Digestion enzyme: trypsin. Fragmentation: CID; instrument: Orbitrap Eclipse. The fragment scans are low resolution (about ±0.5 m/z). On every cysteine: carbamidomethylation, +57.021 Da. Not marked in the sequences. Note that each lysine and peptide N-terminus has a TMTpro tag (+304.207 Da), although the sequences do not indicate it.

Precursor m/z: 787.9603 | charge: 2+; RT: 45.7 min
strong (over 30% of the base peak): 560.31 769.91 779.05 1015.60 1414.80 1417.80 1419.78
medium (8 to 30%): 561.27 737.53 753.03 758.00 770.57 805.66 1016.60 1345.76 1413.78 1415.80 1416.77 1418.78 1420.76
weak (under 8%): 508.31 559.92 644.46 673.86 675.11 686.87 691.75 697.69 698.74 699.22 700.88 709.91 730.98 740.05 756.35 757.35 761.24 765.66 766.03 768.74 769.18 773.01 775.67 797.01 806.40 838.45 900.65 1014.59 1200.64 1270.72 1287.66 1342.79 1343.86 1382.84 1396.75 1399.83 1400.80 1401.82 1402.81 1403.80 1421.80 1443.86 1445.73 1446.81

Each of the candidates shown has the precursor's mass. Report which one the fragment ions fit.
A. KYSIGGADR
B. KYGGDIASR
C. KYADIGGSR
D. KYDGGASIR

Answer: D (KYDGGASIR). Counting the matched b and y ions gives 6 for A, 9 for B, 6 for C and 11 for D.

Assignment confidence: 99%
Fragment assignments: 1015.60 = b3, 560.31 = y6, 779.05 = parent-H2O++, 737.53 = b1, 561.27 = y6 iso1, 1016.60 = b3 iso1, 838.45 = y8, 1400.80 = b8, 900.65 = b2, 1401.82 = b8 iso1, 1287.66 = b7, 1270.72 = b7-NH3, 1382.84 = b8-H2O, 1200.64 = b6